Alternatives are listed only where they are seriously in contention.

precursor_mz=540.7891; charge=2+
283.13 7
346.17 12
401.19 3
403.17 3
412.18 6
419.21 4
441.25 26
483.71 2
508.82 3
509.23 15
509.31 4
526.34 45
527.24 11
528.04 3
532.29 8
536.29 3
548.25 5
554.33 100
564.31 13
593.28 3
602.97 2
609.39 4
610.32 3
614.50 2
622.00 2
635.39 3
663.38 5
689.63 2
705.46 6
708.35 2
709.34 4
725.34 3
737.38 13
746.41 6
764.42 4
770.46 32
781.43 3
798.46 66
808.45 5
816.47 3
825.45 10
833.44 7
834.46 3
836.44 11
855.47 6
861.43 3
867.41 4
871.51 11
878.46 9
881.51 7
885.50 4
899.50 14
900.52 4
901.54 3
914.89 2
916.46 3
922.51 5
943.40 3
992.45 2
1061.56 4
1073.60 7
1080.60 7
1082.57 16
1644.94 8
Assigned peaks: y2+ 283.13, int PFT 346.17, y3-H2O+ 412.18, b4+ 441.25, y4-H2O+ 509.23, a5+ 526.34, y4+ 527.24, precursor-NH3++ 532.29, b5+ 554.33, a7+ 770.46, b7-NH3+ 781.43, b7+ 798.46, a8+ 871.51, b8-H2O+ 881.51, b8+ 899.50, b8+ M+1 900.52
Putative peptide: RVNAIPFTY
Reliability: 99%
Formula: C51H77N13O13
Monoisotopic mass: 1079.5764 Da
Error: -11.8 ppm
Share of listed intensity explained: 61%
Bond coverage: 4 of 8
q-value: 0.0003
Organism: Homo sapiens
Neutral mass: 1079.564 Da
Residues the ladder does not order: R1-A4, P6-F7

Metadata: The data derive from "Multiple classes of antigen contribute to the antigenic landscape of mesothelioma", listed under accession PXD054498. The analysed material came from Homo sapiens. These peptides were analyzed without prior protease digestion. These spectra were measured on Bruker Daltonics timsTOF series.